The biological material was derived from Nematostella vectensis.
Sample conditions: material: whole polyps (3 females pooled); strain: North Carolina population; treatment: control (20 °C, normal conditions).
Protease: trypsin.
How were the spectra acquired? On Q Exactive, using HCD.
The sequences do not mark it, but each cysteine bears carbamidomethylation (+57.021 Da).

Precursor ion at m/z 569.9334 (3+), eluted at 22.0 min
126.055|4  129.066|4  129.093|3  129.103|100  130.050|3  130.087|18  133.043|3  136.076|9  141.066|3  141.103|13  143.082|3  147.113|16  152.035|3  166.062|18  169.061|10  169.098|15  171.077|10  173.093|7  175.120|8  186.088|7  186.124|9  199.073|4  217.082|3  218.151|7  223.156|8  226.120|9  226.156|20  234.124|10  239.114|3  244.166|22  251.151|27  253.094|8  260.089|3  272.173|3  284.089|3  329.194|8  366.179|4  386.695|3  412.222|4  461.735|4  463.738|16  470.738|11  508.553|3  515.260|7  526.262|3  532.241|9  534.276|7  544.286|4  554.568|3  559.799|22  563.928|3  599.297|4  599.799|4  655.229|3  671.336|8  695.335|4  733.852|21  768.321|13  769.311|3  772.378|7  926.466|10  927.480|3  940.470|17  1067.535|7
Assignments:
129.103,y_1-H2O
130.087,y_1-NH3
147.113,y_1
218.151,y_2
223.156,a_2
251.151,b_2
260.089,DGS internal
366.179,b_3
386.695,y_7^2
461.735,y_9-H2O^2
470.738,y_9^2
526.262,y_10-H2O^2
532.241,y_15^3
534.276,y_5
563.928,prec-H2O^3
671.336,y_6
768.321,b_7
772.378,y_7
940.470,y_9
Putative peptide: IHDGSEEPATHNAMAK [99%]
Mods: none
Chemical formula: C70H110N22O26S
Precursor mass error: +5.9 ppm
Explained intensity: 44%
Bond coverage: 9 of 15
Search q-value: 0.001
Taxon: Nematostella vectensis
Neutral mass: 1706.778 Da
Residues the ladder does not order: G4-E7, P8-A9, N12-M14